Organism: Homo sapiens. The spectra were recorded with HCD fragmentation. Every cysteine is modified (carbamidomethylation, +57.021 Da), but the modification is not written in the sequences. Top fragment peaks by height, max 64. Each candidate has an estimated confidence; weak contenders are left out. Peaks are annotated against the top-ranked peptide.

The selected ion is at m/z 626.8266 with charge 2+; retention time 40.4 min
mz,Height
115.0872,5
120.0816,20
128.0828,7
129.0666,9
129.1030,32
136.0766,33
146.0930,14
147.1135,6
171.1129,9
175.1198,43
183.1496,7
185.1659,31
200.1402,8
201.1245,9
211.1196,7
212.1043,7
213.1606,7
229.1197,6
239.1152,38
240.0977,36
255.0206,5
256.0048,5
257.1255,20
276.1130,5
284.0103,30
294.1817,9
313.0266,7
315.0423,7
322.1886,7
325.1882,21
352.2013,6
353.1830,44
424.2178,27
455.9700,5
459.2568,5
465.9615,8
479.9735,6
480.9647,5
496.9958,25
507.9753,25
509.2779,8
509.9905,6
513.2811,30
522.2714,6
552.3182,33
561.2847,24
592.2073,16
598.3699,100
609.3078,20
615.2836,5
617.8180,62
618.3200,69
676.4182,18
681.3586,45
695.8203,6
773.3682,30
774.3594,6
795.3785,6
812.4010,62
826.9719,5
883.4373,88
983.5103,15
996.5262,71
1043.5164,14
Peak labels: 136.08 imm(Y); 175.12 y1; 239.12 b2-H2O; 240.10 b2-NH3; 257.13 b2; 352.20 b3-H2O; 353.18 b3-NH3; 424.22 b4-NH3; 552.32 y4; 617.82 precursor-H2O^2; 618.32 precursor-H2O^2 M+1; 681.36 y5; 795.38 y6-NH3; 812.40 y6; 883.44 y7; 996.53 y8
Peptide call: QQIAMETYIR (99%)
Formula: C54H89N15O17S | Calculated monoisotopic mass: 1251.6282 Da | Observed mass: 1251.639 Da